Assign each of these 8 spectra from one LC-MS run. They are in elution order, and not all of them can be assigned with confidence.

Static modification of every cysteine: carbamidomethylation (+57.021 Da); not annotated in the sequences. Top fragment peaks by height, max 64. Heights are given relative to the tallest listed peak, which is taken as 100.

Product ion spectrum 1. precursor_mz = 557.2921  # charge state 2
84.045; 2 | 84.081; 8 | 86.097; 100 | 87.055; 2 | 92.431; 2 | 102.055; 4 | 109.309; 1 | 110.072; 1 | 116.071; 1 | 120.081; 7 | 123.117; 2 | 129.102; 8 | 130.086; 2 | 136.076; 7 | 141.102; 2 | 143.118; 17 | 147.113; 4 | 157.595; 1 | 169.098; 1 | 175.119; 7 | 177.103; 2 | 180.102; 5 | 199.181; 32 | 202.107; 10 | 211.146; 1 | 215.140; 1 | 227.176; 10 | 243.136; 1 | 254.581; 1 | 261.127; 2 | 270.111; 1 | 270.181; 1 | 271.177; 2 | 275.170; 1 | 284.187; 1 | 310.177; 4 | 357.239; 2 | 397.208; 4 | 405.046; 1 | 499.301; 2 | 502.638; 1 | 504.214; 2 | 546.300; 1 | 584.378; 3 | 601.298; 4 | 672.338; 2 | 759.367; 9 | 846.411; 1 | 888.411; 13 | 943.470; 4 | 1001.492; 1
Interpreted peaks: nothing assigned
Putative peptide: no confident match
Seems to contain ions of: LLESAGFSYK, charge 2, m/z 557.79; its peaks: y1 147.113, b2 227.176, y2 310.177, y3 397.208, y5 601.298, y6 672.338, y7 759.367, y8 888.411, y9 1001.492

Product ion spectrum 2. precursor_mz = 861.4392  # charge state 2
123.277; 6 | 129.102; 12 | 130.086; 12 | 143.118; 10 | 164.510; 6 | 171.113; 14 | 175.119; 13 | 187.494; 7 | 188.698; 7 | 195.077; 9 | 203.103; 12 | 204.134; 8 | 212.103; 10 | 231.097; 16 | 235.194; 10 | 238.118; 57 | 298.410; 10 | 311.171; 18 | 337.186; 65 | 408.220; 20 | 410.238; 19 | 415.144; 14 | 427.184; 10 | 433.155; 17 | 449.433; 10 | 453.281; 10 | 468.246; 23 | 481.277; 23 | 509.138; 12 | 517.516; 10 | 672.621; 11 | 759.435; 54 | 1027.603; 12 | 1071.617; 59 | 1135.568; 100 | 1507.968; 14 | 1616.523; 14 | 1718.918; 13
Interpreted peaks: nothing assigned
Putative peptide: unassigned

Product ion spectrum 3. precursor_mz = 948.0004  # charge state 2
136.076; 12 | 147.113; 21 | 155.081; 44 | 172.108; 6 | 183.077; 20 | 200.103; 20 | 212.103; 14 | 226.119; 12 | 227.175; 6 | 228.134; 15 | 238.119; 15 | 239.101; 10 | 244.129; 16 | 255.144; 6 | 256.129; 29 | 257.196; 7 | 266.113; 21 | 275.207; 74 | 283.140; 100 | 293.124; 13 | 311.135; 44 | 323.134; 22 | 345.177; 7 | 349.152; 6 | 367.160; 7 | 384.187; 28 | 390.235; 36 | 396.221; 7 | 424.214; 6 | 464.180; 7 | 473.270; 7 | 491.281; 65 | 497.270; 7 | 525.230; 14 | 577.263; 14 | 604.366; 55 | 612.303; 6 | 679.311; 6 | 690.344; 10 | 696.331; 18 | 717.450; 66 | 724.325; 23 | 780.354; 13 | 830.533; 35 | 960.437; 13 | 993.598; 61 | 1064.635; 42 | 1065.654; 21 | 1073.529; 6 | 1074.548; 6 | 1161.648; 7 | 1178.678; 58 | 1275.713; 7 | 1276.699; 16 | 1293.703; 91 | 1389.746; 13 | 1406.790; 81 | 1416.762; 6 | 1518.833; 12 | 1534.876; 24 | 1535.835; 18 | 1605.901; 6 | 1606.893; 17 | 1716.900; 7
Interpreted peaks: nothing assigned
Putative peptide: no confident match

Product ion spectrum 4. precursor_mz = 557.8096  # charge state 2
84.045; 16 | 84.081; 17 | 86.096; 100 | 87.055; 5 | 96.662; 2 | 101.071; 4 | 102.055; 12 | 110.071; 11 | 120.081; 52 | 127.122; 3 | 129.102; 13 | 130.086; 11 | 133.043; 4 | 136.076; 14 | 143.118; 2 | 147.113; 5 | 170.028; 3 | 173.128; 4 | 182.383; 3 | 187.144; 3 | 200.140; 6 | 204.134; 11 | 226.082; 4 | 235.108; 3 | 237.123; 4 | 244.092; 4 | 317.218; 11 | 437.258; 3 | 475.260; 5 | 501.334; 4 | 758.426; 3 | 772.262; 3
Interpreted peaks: nothing assigned
Putative peptide: none found

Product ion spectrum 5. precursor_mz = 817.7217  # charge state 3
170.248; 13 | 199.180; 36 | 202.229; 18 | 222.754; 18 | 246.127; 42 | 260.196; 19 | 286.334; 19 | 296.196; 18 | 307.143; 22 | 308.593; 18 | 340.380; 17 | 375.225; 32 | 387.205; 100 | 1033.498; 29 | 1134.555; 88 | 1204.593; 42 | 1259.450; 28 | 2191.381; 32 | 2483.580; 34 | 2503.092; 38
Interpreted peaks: nothing assigned
Putative peptide: no confident match

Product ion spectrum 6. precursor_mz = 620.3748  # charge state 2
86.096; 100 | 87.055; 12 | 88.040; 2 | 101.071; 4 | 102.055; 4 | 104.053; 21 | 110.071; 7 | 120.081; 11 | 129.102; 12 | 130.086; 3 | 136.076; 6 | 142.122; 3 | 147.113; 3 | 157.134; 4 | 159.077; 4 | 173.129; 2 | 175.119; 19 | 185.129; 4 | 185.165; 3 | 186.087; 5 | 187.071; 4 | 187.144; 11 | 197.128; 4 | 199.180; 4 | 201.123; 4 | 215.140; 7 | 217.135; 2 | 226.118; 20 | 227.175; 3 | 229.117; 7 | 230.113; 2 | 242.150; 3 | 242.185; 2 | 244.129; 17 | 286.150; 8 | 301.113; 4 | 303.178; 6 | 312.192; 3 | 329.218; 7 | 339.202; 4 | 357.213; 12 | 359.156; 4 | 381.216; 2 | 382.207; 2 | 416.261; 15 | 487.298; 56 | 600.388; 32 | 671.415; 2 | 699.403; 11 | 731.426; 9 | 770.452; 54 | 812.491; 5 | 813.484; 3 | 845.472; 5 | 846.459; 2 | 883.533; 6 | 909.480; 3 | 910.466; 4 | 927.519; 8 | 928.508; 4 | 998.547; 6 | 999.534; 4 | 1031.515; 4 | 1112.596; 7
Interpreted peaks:
y1 +R 175.119
y7 770.452
y8 +I 883.533
b3 +GSV 244.129
b4 +L 357.213
b3-H2O 226.118
b4-H2O 339.202
a4 329.218
Imm-L/I 86.096
Imm-N 87.055
Putative peptide: GSVLIPSNALIR
Chance of being right: 70%

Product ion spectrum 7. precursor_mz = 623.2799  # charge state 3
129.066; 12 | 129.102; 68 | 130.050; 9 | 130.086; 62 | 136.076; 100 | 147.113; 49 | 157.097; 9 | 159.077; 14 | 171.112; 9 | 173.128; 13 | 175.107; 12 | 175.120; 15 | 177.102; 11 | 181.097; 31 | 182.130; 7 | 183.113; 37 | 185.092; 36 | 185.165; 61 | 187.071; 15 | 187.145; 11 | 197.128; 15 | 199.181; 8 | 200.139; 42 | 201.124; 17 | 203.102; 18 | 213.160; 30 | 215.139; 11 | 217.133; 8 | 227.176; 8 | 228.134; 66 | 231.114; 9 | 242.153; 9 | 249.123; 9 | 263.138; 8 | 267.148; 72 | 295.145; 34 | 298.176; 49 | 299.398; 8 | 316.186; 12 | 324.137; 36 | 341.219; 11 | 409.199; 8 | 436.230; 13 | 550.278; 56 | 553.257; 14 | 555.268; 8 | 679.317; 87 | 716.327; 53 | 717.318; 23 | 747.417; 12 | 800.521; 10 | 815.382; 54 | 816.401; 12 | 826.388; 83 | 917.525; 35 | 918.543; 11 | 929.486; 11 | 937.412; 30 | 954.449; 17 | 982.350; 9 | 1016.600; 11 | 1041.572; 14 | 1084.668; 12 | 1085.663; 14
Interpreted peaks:
y1 +R 175.120
y3 +NF 436.230
y4 +N 550.278
y5 +E 679.317
y6 +F 826.388
y7 +Q 954.449
b2 +FF 295.145
y7-NH3 937.412
a2 267.148
Putative peptide: FFASSSTGEQFENNFR
Chance of being right: 90%
Modifications: none
Theoretical neutral mass: 1866.8173 Da
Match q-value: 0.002

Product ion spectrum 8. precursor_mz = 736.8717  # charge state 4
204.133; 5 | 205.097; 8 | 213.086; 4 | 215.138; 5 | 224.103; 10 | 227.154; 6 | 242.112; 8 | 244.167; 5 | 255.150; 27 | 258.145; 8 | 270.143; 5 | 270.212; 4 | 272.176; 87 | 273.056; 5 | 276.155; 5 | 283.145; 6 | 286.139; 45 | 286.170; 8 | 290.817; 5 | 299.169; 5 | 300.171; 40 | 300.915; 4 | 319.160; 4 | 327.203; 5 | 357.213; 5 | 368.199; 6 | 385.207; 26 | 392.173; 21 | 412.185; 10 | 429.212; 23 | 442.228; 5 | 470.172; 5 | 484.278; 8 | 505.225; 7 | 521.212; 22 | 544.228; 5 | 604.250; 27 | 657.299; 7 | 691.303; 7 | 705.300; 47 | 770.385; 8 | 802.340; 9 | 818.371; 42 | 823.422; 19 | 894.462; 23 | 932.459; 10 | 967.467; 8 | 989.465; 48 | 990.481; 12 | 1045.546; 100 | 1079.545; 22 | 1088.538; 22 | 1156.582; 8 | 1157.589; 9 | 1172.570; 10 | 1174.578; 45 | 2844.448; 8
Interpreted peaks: nothing assigned
Putative peptide: unknown

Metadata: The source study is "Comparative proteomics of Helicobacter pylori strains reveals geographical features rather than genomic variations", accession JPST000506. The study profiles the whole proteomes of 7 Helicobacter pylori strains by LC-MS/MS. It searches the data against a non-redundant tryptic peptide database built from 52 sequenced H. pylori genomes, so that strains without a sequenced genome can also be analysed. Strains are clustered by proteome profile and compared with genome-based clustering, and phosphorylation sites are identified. Sample details: organism: Helicobacter pylori. The digestion used trypsin.